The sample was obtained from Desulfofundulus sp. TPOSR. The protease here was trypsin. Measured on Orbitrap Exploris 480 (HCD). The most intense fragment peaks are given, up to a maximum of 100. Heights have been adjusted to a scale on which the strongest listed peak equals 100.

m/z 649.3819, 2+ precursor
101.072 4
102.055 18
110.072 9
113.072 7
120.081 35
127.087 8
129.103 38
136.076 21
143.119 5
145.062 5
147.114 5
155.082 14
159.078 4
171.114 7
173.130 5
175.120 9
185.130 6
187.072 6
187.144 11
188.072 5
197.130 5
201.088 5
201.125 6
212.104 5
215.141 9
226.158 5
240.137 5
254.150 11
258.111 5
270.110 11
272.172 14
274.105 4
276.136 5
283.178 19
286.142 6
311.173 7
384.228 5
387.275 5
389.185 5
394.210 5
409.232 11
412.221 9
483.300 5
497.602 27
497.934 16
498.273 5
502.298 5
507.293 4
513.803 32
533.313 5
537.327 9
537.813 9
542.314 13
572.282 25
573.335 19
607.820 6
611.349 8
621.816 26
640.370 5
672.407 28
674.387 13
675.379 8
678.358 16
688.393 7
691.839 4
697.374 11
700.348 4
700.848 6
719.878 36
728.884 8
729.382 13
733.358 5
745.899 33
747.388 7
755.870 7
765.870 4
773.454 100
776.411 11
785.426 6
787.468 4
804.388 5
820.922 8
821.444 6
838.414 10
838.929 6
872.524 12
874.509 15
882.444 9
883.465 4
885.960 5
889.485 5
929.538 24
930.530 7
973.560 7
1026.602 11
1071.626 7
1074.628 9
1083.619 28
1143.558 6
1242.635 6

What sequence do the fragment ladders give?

The precursor's neutral mass is 1296.749 Da, given m/z 649.3819 and charge 2+.

y ladder from the C-terminus, baseline water + proton = 19.018:
y1 175.120: +156.102 = R
y3 387.275: +212.155 = possibly L/I + V
y4 502.298: +115.023 = D
y5 573.335: +71.037 = A
y6 672.407: +99.072 = V
y7 773.454: +101.047 = T
y8 872.524: +99.070 = V
y9 929.538: +57.014 = G
y10 1026.602: +97.064 = P
y11 1083.619: +57.017 = G
What is left from the last y ion to MH+: 214.14 = possibly L/I + T

From these steps alone: {214.14}GPGVTVAD{212.155}R.

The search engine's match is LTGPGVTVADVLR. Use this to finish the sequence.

214.14 = LT (calculated 214.132)
212.155 = VL (calculated 212.152)
The peptide's calculated mass is 1296.740 Da.

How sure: confident
Labelled peaks:
ion	m/z
y7	773.454
y10^2	513.803
y6	672.407
y11	1083.619
y9	929.538
y5	573.335
y11^2	542.314
y8	872.524
b3-H2O	254.150
y10	1026.602
a2	187.144
y1	175.120
b2	215.141
GPGV internal	311.173
VAD internal	286.142
y3	387.275
b2-H2O	197.130
p-H2O^2	640.370
GPG internal	212.104
y11-H2O^2	533.313
y4	502.298
b6-H2O	507.293